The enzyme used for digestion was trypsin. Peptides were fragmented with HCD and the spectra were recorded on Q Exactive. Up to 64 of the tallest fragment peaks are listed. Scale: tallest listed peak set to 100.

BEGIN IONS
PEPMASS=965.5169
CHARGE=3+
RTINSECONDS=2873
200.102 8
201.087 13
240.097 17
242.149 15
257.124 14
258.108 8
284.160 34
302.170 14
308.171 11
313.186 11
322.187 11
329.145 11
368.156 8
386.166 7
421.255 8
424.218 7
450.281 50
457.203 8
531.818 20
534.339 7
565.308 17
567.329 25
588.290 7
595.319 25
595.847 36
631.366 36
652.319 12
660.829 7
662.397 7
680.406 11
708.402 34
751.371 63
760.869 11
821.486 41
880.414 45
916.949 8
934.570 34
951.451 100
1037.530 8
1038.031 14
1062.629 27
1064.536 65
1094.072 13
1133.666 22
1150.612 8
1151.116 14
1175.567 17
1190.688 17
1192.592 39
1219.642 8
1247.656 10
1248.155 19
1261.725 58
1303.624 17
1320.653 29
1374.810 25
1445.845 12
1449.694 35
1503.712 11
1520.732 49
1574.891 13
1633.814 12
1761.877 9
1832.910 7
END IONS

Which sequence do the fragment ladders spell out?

For precursor m/z 965.5169 and charge 3+: neutral mass 2893.529 Da.

y-ion ladder, read starting at the C-terminus, from H2O plus a proton (19.018):
y2 322.187: +303.169 = a gap, perhaps F + R
y3 450.281: +128.094 = K
y4 565.308: +115.027 = D
y? 751.371: +186.063 = a gap, perhaps W, or A + D, or E + G
y? 880.414: +129.043 = E
y? 951.451: +71.037 = A
y? 1064.536: +113.085 = L/I
y? 1192.592: +128.056 = Q
y? 1320.653: +128.061 = Q
y? 1449.694: +129.041 = E
y? 1520.732: +71.038 = A
y? 1633.814: +113.082 = L/I
y? 1761.877: +128.063 = a gap, perhaps Q, or A + G
y? 1832.910: +71.033 = A
The whole peptide (MH+) lies 1061.63 above the last y ion, matching a gap (residues unknown)

b series, read from the N-terminus, beginning at a proton (1.007):
b? 302.170: +301.163 = a gap (residues unknown)
b? 595.319: +293.149 = a gap, perhaps H + R
b? 708.402: +113.083 = L/I
b? 821.486: +113.084 = L/I
b? 934.570: +113.084 = L/I
b? 1062.629: +128.059 = Q
b? 1133.666: +71.037 = A
b? 1190.688: +57.022 = G
b? 1261.725: +71.037 = A
b? 1374.810: +113.085 = L/I
b? 1445.845: +71.035 = A
b? 1574.891: +129.046 = E

From these steps alone: (301.163 Da)(293.149 Da)LLLQAGALAEQQLAE(186.063 Da)DK(303.169 Da). Each L may be isoleucine.

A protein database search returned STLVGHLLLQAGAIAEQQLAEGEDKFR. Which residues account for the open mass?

Gap 301.163 -> STL (301.164)
Gap 293.149 -> VGH (293.149)
Gap 186.063 -> GE (186.064)
Gap 303.169 -> FR (303.170)
Total: 2893.530 Da calculated, 2893.529 Da from the precursor.

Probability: 99%
Peak labels: 200.102 [int QA], 201.087 [int AE], 240.097 [int EQ-H2O], 242.149 [int LQ], 257.124 [int QQ], 258.108 [int EQ], 284.160 [b3-H2O], 302.170 [b3], 308.171 [int GHL], 313.186 [int LQA], 322.187 [y2], 329.145 [int AEQ], 368.156 [int EQQ-H2O], 386.166 [int EQQ], 421.255 [int GHLL], 450.281 [y3], 457.203 [int AEQQ], 531.818 [b10++], 565.308 [y4], 588.290 [y10-NH3++], 595.319 [b6], 595.847 [b12++], 631.366 [b13++], 652.319 [y11-NH3++], 660.829 [y11++], 680.406 [a7], 708.402 [b7], 751.371 [y6], 760.869 [y13++], 821.486 [b8], 880.414 [y7], 934.570 [b9], 951.451 [y8], 1037.530 [y19++], 1038.031 [y19++ isotope], 1062.629 [b10], 1064.536 [y9], 1094.072 [y20++], 1133.666 [b11], 1150.612 [y21++], 1151.116 [y21++ isotope], 1175.567 [y10-NH3], 1190.688 [b12], 1192.592 [y10], 1247.656 [y23++], 1248.155 [y23++ isotope], 1261.725 [b13], 1303.624 [y11-NH3], 1320.653 [y11], 1374.810 [b14], 1445.845 [b15], 1449.694 [y12], 1503.712 [y13-NH3], 1520.732 [y13], 1574.891 [b16], 1633.814 [y14], 1761.877 [y16], 1832.910 [y17]